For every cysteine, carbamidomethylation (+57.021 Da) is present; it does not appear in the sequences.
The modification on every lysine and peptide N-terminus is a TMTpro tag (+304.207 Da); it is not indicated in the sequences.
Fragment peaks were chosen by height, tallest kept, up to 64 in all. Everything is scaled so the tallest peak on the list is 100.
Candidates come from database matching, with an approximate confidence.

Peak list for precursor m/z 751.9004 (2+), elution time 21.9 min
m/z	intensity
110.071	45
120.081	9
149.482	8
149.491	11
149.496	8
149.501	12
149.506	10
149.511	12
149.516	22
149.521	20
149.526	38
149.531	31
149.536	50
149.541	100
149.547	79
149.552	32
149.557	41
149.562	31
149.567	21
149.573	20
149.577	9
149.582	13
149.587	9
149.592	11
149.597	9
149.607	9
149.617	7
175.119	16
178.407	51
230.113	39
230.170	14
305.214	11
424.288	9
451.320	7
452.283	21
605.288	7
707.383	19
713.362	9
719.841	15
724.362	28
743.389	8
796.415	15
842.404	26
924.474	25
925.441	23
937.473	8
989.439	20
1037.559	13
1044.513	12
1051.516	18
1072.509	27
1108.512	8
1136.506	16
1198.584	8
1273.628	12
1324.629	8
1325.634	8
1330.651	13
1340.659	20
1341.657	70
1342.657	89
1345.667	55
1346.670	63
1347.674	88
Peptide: FNTEQIQYR
Confidence: fairly confident, 90%
Competing matches: none close
Mods: only the fixed ones | Chemical formula: C61[13C]7H104N16[15N]2O20 | Precursor error: +0.8 ppm | Explained intensity: 11% | Protein: Protein FAM83B (FAM83B, Q5T0W9) | Position in protein: 889-897 | Observed mass: 1501.786 Da | Order not shown by the fragments: T3-E4, Q7-Y8
Annotated peaks:
120.08,imm F
175.12,y1
305.21,intact tag
424.29,a1
452.28,b1
707.38,y5
743.39,precursor-NH3 2+
796.42,b4
924.47,b5
937.47,y7
1037.56,b6
1051.52,y8

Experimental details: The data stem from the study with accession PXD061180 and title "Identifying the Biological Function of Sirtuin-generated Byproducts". Sample: Homo sapiens. Recorded for this sample: strain: HCT116; material: cell lysate; extract: soluble fraction after 48-58 °C heat gradient; multiplexed treatments: water control, O-acetyl-ADP-ribose, ADP-ribose, nicotinamide, NAD, AMP (1 mM each). Proteins were cut into peptides with trypsin. Fragmentation by HCD; spectra measured on Orbitrap Fusion Lumos.